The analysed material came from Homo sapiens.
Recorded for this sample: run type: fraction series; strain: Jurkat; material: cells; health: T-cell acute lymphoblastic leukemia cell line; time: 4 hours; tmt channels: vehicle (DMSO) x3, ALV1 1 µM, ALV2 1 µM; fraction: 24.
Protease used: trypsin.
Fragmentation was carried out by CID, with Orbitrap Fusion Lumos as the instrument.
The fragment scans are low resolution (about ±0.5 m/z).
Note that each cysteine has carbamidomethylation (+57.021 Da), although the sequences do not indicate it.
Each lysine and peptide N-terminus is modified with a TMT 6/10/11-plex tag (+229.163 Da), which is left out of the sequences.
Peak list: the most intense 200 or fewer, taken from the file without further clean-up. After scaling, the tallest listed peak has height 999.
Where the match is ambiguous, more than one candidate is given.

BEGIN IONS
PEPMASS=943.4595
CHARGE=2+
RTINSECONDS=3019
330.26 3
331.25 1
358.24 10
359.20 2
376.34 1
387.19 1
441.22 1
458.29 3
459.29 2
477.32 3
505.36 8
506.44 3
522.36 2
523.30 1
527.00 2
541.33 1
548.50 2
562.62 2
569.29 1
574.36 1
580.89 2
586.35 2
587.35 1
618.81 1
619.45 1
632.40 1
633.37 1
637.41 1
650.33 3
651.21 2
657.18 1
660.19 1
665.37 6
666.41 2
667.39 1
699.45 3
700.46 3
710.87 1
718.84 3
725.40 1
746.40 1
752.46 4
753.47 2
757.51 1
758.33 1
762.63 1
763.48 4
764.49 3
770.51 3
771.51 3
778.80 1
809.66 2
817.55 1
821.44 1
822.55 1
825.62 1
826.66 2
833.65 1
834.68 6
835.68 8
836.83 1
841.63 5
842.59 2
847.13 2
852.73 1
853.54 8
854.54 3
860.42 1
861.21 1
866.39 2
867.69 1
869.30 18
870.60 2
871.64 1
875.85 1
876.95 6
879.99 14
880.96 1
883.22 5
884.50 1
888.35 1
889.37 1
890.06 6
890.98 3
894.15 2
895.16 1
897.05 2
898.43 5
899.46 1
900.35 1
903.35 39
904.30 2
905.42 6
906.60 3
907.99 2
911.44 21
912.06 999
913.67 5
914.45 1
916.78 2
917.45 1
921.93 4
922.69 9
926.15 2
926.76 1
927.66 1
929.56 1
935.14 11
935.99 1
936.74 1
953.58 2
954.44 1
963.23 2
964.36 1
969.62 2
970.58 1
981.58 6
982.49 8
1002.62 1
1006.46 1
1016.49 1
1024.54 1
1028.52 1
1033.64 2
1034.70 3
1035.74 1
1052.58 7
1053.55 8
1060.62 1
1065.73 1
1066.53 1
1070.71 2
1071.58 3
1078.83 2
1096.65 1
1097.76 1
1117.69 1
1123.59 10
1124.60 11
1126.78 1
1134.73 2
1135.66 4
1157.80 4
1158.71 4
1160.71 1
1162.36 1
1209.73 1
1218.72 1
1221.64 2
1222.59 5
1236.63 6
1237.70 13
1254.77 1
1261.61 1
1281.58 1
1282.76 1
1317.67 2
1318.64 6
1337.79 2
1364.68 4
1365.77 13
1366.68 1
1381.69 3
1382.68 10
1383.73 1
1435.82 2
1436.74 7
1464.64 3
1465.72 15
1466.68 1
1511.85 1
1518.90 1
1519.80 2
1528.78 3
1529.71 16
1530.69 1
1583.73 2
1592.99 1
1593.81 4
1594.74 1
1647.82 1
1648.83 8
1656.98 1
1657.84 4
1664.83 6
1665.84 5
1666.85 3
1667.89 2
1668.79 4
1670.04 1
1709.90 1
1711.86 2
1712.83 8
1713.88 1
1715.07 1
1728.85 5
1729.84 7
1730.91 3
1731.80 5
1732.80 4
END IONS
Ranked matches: {"QFCSTQAALQAM(+15.99)ER": "about even"}
Observed mass: 1884.904 Da
Marked peaks: none made